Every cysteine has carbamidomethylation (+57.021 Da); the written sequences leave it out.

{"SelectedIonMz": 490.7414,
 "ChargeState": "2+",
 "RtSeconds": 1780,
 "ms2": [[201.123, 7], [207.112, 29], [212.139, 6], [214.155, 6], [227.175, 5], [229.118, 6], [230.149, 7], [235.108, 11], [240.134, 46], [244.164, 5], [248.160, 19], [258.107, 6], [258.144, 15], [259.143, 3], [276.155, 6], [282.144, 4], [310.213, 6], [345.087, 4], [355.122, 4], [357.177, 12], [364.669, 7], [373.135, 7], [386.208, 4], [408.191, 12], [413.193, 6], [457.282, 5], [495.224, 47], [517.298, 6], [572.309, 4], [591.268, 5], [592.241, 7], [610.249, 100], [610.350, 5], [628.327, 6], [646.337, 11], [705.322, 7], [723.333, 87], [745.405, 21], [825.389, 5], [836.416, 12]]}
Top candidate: GSLLDSCTK, 0.99
PTMs: only the fixed ones | Formula: C39H69N11O16S | Matched intensity: 66% | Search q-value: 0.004 | From protein: T-complex protein 1 subunit delta (CCT4, P50991) | Position in protein: 114-122 | Stretches of unproven order: G1-S2, T8-K9
Interpreted peaks: [(248.160, "y2+ +TK"), (408.191, "y3+ +C"), (495.224, "y4+ +S"), (610.249, "y5+ +D"), (723.333, "y6+ +L"), (836.416, "y7+ +L"), (258.144, "b3+ +GSL"), (592.241, "y5-H2O+"), (705.322, "y6-H2O+"), (240.134, "b3-H2O+"), (230.149, "a3+"), (201.123, "int. SL"), (227.175, "int. LL"), (229.118, "int. LD")]

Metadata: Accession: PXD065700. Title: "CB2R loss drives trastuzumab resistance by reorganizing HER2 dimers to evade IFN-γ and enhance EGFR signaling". Taxonomy: Homo sapiens. Experimental condition: strain: HEK293T; material: cells; genotype: HA-CB2R overexpression. The protein sample was treated with trypsin for digestion. The mass spectrometer used was Q Exactive, with HCD as the fragmentation method.